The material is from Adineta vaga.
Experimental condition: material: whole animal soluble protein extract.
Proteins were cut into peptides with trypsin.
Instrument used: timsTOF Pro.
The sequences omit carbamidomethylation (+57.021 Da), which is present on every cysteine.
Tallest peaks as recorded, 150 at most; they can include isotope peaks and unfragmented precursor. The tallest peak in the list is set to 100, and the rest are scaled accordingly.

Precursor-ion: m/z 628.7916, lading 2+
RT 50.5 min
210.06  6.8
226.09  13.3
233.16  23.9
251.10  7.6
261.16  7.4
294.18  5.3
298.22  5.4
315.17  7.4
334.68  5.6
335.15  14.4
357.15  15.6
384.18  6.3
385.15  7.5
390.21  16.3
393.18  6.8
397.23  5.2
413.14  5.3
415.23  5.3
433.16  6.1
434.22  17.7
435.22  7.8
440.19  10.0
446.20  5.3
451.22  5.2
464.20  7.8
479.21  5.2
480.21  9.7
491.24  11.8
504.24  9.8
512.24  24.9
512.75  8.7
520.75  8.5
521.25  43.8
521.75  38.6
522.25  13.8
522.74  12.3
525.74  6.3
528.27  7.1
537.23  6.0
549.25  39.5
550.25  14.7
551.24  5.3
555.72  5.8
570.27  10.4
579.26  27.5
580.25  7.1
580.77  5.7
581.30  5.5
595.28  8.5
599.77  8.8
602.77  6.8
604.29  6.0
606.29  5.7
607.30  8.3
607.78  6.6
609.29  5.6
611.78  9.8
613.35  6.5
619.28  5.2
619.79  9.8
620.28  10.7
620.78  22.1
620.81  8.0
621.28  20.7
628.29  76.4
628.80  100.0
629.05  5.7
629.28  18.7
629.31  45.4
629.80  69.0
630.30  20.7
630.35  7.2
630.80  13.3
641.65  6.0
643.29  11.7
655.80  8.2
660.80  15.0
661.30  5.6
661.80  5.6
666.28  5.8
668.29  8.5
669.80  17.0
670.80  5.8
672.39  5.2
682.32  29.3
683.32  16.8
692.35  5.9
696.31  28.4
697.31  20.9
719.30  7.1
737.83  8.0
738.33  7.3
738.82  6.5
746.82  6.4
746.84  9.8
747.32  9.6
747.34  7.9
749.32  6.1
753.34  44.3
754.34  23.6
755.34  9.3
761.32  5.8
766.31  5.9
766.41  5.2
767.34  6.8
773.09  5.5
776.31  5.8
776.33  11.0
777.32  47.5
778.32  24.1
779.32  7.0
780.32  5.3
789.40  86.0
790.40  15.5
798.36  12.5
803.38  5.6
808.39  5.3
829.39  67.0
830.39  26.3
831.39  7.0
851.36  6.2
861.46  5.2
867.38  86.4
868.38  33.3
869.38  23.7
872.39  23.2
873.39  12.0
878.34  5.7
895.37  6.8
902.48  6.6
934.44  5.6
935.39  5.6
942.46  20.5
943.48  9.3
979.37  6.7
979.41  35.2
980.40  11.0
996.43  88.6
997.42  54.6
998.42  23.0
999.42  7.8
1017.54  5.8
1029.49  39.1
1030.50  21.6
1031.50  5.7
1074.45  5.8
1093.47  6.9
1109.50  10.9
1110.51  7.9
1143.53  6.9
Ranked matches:
  FLENGFDVCR	0.99
Chemical formula: C55H81N15O17S
Mass error: +2.5 ppm
Explained intensity: 29%
Backbone bonds with an ion: 8 of 9
Observed mass: 1255.569 Da
Order taken from the database: C9-R10
Peak annotations: 996.43 -> y_8 | 867.38 -> y_7 | 997.42 -> y_8 13C | 753.34 -> y_6 | 549.25 -> y_4 | 979.41 -> y_8-NH3 | 868.38 -> y_7 13C | 696.31 -> y_5 | 233.16 -> a_2 | 869.38 -> y_7 13C2 | 754.34 -> y_6 13C | 998.42 -> y_8 13C2 | 697.31 -> y_5 13C | 434.22 -> y_3 | 390.21 -> b_3 | 550.25 -> y_4 13C | 335.15 -> y_2 | 1109.50 -> y_9 | 620.28 -> parent-NH3 2+ | 504.24 -> b_4 | 619.79 -> parent-H2O 2+ | 755.34 -> y_6 13C2 | 1110.51 -> y_9 13C | 435.22 -> y_3 13C | 999.42 -> y_8 13C3 | 261.16 -> b_2
Likely interfering peptide: LNSLFSADAYR [z=2] - 315.17 -> b_3 | 595.28 -> y_5 | 682.32 -> y_6 | 829.39 -> y_7